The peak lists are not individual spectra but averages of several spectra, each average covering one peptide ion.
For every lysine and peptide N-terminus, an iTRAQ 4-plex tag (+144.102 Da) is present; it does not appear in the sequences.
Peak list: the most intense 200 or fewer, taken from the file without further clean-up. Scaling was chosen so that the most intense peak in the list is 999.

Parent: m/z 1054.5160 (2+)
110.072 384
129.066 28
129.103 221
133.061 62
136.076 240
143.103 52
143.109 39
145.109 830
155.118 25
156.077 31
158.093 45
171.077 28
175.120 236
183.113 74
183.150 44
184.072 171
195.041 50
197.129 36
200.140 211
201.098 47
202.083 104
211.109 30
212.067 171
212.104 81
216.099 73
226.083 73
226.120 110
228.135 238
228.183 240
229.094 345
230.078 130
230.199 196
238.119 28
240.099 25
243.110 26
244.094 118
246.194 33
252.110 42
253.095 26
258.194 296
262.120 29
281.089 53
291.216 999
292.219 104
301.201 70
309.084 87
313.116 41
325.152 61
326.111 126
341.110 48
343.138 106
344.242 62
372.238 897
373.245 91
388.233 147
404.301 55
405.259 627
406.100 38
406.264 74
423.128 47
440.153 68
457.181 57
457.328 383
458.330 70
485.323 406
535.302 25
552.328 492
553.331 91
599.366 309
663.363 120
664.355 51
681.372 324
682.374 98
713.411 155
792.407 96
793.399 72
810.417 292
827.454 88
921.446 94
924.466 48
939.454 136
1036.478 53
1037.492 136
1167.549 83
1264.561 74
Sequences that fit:
#1 ININNNNNNEEEFNK, high
Modified residues: only the fixed ones
Elemental formula: C82[13C]6H138N26[15N]2O32
Monoisotopic mass: 2107.0174 Da
Share of listed intensity explained: 72%
Cleavages seen: 13 of 14
Peaks accounted for: cleaved tag (145.109) | NI-CO internal (200.140) | NN-CO internal (201.098) | NE-CO internal (216.099) | NE-H2O internal (226.083) | NI internal (228.135) | NN internal (229.094) | a1 (230.199) | NE internal (244.094) | b1 (258.194) | FN internal (262.120) | y1 (291.216) | y1 13C (292.219) | NNN internal (343.138) | a2 (344.242) | b2 (372.238) | b2 13C (373.245) | y2-NH3 (388.233) | y2 (405.259) | y2 13C (406.264) | NNNN internal (457.181) | a3 (457.328) | a3 13C (458.330) | b3 (485.323) | y3-NH3 (535.302) | y3 (552.328) | y3 13C (553.331) | b4 (599.366) | y4-H2O (663.363) | y4-H2O 13C (664.355) | y4 (681.372) | y4 13C (682.374) | b5 (713.411) | y5-H2O (792.407) | y5-H2O 13C (793.399) | y5 (810.417) | b6 (827.454) | y6-H2O (921.446) | b7-NH3 (924.466) | y6 (939.454) | y7-NH3 (1036.478) | y8 (1167.549) | y9-NH3 (1264.561)

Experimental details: Species: Plasmodium falciparum. Dissociation method: HCD.